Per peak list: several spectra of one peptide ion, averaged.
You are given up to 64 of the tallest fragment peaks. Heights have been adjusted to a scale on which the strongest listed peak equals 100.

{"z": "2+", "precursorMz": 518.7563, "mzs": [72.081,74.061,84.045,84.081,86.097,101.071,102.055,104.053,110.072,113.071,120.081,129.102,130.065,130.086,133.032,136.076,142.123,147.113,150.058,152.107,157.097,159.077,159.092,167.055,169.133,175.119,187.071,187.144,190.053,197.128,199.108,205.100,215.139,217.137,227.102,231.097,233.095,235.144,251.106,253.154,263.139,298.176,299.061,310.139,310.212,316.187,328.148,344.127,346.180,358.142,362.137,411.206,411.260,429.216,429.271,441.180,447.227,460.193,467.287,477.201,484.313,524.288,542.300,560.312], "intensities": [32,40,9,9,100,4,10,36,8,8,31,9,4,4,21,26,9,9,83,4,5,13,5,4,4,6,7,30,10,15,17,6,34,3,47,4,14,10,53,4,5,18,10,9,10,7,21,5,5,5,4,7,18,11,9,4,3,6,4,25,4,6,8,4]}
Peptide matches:
  LTLTMPETM	confident, 99%
Molecular formula: C44H77N9O15S2 | Matched intensity: 67% | Order not shown by the fragments: L1-T2, L3-T4, P6-E7
Peak identities: [(74.061, "imm(T)"), (84.045, "imm(E-H2O)"), (86.097, "imm(L/I)"), (102.055, "imm(E)"), (104.053, "imm(M)"), (150.058, "y1"), (187.144, "a2"), (197.128, "b2-H2O"), (199.108, "PE-CO internal"), (215.139, "b2"), (227.102, "PE internal"), (231.097, "ET internal"), (233.095, "y2-H2O"), (251.106, "y2"), (298.176, "TLT-H2O internal"), (310.139, "PET-H2O internal"), (310.212, "b3-H2O"), (316.187, "TLT internal"), (328.148, "PET internal"), (346.180, "LTM internal"), (358.142, "MPE internal"), (362.137, "y3-H2O"), (411.260, "b4-H2O"), (429.271, "b4"), (447.227, "TLTM internal"), (477.201, "y4"), (542.300, "b5-H2O"), (560.312, "b5")]

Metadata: organism=Escherichia coli. Peptide fragmentation: HCD.